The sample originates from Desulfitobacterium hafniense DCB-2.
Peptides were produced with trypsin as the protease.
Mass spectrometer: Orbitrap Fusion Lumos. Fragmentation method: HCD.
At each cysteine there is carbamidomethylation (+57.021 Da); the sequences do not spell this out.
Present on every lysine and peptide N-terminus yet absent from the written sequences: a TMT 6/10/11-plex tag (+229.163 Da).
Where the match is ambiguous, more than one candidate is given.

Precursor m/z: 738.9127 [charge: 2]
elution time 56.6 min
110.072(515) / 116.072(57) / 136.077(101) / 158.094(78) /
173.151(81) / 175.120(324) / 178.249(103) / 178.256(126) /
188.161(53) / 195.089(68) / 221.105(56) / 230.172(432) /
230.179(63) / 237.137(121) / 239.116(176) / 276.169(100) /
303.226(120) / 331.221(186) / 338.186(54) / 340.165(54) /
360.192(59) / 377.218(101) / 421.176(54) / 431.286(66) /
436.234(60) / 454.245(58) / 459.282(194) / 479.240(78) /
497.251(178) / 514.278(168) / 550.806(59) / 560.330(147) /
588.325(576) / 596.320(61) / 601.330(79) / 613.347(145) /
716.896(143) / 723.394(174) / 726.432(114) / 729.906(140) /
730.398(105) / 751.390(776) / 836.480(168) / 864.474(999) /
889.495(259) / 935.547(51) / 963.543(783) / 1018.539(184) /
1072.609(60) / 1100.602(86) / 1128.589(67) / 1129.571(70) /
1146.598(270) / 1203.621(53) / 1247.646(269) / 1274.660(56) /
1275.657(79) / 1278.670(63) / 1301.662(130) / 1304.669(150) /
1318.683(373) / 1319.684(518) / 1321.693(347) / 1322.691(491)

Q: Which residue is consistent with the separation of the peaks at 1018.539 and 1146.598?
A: With a residue mass of 128.059, glutamine (Q) matches the gap of 128.059.

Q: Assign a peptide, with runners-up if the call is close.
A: TQEYIVHTTR
Certainty: 99%

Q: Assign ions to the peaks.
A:
864.47: b5
963.54: b6
751.39: b4
588.33: b3
110.07: imm H
230.17: intact tag
175.12: y1
1146.60: y9
889.50: y7
459.28: b2
331.22: b1
1018.54: y8
497.25: y4-NH3
239.12: int(HT)
723.39: a4
514.28: y4
836.48: a5
560.33: a3
613.35: y5
729.91: precursor-H2O^2
237.14: int(VH)
303.23: a1
726.43: y6
730.40: precursor-NH3^2
136.08: imm Y
377.22: y3
276.17: y2
1100.60: b7
601.33: b8^2
158.09: y1-NH3
1129.57: y9-NH3
1128.59: y9-H2O
431.29: a2
596.32: y5-NH3
1072.61: a7
360.19: y3-NH3
550.81: b7^2
221.11: int(HT-H2O)
340.17: int(HTT)
338.19: int(VHT)
421.18: int(QEY)
935.55: a6

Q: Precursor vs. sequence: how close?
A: theoretical_mz=738.9040; error=+11.7 ppm.

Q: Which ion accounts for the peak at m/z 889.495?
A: m/z 889.495 = y7; the last 7 residues (YIVHTTR), charge 1+.

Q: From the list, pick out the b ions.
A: b1, b2, b3, b4, b5, b6, b7 and b8.

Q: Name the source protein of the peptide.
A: Rhodanese domain protein (Dhaf_1508, B8FP35), residues 201 to 210.